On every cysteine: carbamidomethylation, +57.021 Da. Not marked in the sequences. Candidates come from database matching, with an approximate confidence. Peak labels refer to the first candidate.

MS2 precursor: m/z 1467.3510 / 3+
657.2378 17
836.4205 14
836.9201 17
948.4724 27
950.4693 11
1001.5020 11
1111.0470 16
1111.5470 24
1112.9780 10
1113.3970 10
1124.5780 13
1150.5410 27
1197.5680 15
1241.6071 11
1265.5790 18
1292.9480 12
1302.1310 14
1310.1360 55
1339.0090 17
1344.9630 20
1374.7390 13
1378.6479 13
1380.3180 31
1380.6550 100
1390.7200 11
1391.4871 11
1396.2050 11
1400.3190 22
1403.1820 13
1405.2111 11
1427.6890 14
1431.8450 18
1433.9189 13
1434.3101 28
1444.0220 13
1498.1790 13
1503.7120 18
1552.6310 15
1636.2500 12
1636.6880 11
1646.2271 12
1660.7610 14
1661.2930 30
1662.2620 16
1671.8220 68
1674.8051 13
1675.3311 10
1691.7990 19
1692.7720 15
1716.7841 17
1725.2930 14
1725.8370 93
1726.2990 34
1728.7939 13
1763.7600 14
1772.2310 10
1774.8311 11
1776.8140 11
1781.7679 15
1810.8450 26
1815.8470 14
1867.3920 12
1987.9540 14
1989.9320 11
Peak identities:
ion	m/z
y8	948.47
y10	1150.54
y12	1378.65
y15	1671.82
y15^2	836.42
y18^2	1001.50
y23^2	1310.14
y27^2	1503.71
y29^2	1661.29
y32^2	1810.85
y33^2	1867.39
y36^3	1344.96
b9	950.47
b11	1265.58
b16	1781.77
y30-18^2	1716.78
b15-17	1636.69
b16-18	1763.76
b30-17^2	1660.76
y15^2+i	836.92
Rank 1: GFYPSDIAVEWESN(+0.98)GQPENNYKTTPPVLDSDGSFFLYSK
Confidence: moderate, 65%
Other contenders: GFYPSDIAVEWESNGQPENNYKTTPPVLDSDGSFFLYSK at M+1, very low, 10%; GFYPSDIAVEWESNGQ(+0.98)PENNYKTTPPVLDSDGSFFLYSK, very low, 10%
Precursor neutral mass: 4399.031 Da

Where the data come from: Sample origin: Homo sapiens. Glycoproteomics of mesothelin purified from a human MSLN-transfected epidermoid cancer cell line (A431/H9) and from a patient ascites sample. The aim was to compare N-glycosylation at the three predicted sites with insect-cell-expressed protein used for crystallography. Conditions of this sample: material: patient ascites, purified mesothelin; extract: affinity purified, trypsin digest. The digest was prepared with trypsin. Recorded on Orbitrap Fusion.